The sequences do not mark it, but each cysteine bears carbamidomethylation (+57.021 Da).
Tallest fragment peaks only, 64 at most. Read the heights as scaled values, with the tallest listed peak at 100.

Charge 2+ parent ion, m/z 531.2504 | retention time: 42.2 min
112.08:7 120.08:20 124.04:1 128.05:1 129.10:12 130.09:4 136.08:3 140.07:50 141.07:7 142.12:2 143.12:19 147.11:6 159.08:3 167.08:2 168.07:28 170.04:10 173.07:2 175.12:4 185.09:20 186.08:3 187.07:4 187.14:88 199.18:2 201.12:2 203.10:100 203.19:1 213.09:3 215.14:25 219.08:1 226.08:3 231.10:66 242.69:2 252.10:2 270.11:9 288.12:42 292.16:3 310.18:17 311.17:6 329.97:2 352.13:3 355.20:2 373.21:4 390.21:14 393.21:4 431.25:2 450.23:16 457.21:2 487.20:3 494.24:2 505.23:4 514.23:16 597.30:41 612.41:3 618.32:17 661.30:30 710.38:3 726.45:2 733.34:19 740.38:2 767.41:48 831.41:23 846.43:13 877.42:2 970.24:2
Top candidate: TEGIFGM(ox)YK, confident
Mods: oxidation on M7
Calculated monoisotopic mass: 1060.4899 Da
Error: -3.5 ppm
Matched intensity: 55%
What each peak is:
112.08 7 ?
120.08 20 F immonium
124.04 1 ?
128.05 1 ?
129.10 12 y_1-H2O
130.09 4 y_1-NH3
136.08 3 Y immonium
140.07 50 ?
141.07 7 ?
142.12 2 ?
143.12 19 ?
147.11 6 y_1
159.08 3 ?
167.08 2 ?
168.07 28 ?
170.04 10 ?
173.07 2 ?
175.12 4 ?
185.09 20 ?
186.08 3 ?
187.07 4 ?
187.14 88 ?
199.18 2 ?
201.12 2 ?
203.10 100 a_2
203.19 1 ?
213.09 3 b_2-H2O
215.14 25 ?
219.08 1 ?
226.08 3 ?
231.10 66 b_2
242.69 2 ?
252.10 2 ?
270.11 9 b_3-H2O
288.12 42 b_3
292.16 3 y_2-H2O
310.18 17 y_2
311.17 6 ?
329.97 2 ?
352.13 3 internal FGM(ox)
355.20 2 ?
373.21 4 ?
390.21 14 ?
393.21 4 y_3-CH4SO
431.25 2 ?
450.23 16 y_4-CH4SO
457.21 2 y_3
487.20 3 ?
494.24 2 ?
505.23 4 ?
514.23 16 y_4
597.30 41 y_5-CH4SO
612.41 3 ?
618.32 17 ?
661.30 30 y_5
710.38 3 y_6-CH4SO
726.45 2 ?
733.34 19 ?
740.38 2 ?
767.41 48 y_7-CH4SO
831.41 23 y_7
846.43 13 ?
877.42 2 ?
970.24 2 ?

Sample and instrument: Taxonomy: Homo sapiens. The enzyme used for digestion was trypsin. The technique used to fragment the peptides was HCD.